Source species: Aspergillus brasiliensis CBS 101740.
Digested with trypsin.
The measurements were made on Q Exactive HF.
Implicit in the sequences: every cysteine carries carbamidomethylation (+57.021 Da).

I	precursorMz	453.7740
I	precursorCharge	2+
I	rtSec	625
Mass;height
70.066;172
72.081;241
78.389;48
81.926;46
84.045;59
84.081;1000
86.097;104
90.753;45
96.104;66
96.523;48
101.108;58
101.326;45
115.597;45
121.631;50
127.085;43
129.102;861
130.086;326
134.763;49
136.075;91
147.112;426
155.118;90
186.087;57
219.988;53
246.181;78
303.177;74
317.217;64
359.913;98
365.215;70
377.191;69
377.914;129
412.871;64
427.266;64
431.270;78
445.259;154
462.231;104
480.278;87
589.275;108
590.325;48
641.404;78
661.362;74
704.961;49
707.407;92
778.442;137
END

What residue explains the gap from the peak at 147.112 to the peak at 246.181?
The spacing of 99.069 matches valine (V), whose residue mass is 99.068.

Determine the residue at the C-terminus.
Lysine, i.e. K.

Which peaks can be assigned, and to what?
147.112 = y1 +K, 246.181 = y2 +V, 317.217 = y3 +A, 480.278 = y4 +Y, 707.407 = y6 +NL, 778.442 = y7 +A, 427.266 = b4, 590.325 = b5 +Y, 661.362 = b6 +A, 129.102 = y1-H2O, 130.086 = y1-NH3, 101.108 = a1, 445.259 = p-NH3++, 462.231 = int ANLY, 72.081 = immonium V, 84.081 = immonium K-NH3, 86.097 = immonium L/I, 136.075 = immonium Y

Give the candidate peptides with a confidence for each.
KANLYAVK [99%]